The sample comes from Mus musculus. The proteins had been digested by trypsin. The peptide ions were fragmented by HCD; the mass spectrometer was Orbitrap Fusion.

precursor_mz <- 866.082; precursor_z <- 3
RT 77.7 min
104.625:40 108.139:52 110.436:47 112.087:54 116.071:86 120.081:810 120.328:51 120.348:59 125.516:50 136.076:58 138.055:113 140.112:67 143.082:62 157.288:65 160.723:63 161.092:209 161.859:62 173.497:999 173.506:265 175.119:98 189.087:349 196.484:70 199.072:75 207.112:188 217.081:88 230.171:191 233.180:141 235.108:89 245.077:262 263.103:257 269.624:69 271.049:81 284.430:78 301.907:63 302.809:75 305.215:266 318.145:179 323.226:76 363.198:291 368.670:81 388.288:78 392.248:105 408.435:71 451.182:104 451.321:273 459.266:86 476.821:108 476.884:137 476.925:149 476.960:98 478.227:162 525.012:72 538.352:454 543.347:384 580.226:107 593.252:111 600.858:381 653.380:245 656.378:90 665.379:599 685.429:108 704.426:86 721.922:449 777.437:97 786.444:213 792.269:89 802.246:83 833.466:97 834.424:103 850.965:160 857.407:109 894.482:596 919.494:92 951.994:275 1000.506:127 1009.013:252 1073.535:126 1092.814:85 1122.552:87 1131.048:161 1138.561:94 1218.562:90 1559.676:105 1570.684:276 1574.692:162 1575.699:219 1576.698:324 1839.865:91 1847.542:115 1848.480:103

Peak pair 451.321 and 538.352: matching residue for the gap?
For a gap of 87.031, the match is serine (S), with residue mass 87.032.

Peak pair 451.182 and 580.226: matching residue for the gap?
Peak-to-peak difference 129.044; matches glutamate (E), residue mass 129.043.

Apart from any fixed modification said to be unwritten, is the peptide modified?
Yes (a TMTpro tag on K14 and a TMTpro tag on K17).

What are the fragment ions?
120.081: Imm-F
161.092: a2
189.087: b2
199.072: SE-18 internal
207.112: SF-28 internal
217.081: SE internal
235.108: SF internal
245.077: DE internal
263.103: FD internal
305.215: tag ion
318.145: b3-18
451.182: b4
451.321: y1
538.352: y2
543.347: y4^2+
580.226: b5
600.858: y5^2+
653.380: y3
656.378: y6-18^2+
665.379: y6^2+
721.922: y7^2+
777.437: y8-18^2+
786.444: y8^2+
792.269: b7-17
850.965: y9^2+
894.482: y10^2+
951.994: y11^2+
1000.506: y12-17^2+
1009.013: y12^2+
1073.535: y13^2+
1131.048: y14^2+

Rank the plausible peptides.
TSFDENDSEELEDK[+304.2071]DSK[+304.2071] [confident, 99%]

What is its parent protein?
Eukaryotic translation initiation factor 5B (Eif5b, Q05D44), residues 107 to 123.

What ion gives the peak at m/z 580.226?
m/z 580.226 is labelled b5, which refers to the first 5 residues (TSFDE), charge 1+.

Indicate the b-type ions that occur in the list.
b2, b4 and b5.

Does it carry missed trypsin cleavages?
1; cleavage was missed after K14.